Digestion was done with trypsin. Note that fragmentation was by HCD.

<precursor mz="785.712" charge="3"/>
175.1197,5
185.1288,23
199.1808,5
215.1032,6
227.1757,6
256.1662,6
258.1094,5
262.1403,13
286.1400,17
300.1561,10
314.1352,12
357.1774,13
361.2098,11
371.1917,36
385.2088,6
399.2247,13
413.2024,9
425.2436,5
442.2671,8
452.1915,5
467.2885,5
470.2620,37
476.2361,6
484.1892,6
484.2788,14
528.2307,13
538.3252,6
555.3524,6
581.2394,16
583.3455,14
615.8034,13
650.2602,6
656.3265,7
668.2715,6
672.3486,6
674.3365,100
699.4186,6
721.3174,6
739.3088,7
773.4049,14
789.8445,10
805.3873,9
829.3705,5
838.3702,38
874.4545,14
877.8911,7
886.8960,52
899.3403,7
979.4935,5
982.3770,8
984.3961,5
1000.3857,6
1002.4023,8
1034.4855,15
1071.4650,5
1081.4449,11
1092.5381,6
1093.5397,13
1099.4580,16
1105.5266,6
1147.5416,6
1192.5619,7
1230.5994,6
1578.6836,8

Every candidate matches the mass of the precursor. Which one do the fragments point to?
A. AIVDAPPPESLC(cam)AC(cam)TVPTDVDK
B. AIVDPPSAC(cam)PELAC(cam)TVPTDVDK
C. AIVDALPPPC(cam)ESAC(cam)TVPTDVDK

The answer is AIVDALPPPC(cam)ESAC(cam)TVPTDVDK, option C.

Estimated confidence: high
Peak identities:
  185.1288 b(2)
  215.1032 int. VD
  262.1403 y(2)
  286.1400 int. VDA
  300.1561 int. DAL
  314.1352 int. PTD
  361.2098 y(3)
  399.2247 b(4)
  413.2024 int. VPTD
  442.2671 a(5)
  470.2620 b(5)
  476.2361 y(4)
  484.1892 int. PPC(cam)E
  528.2307 int. PTDVD
  555.3524 a(6)
  581.2394 int. PPPC(cam)E
  583.3455 b(6)
  656.3265 y(6)-H2O
  668.2715 int. PPPC(cam)ES
  674.3365 y(6)
  773.4049 y(7)
  789.8445 y(14)++
  829.3705 y(15)-H2O++
  838.3702 y(15)++
  874.4545 y(8)
  877.8911 y(16)-H2O++
  886.8960 y(16)++
  1034.4855 y(9)
  1105.5266 y(10)
  1192.5619 y(11)
  1578.6836 y(14)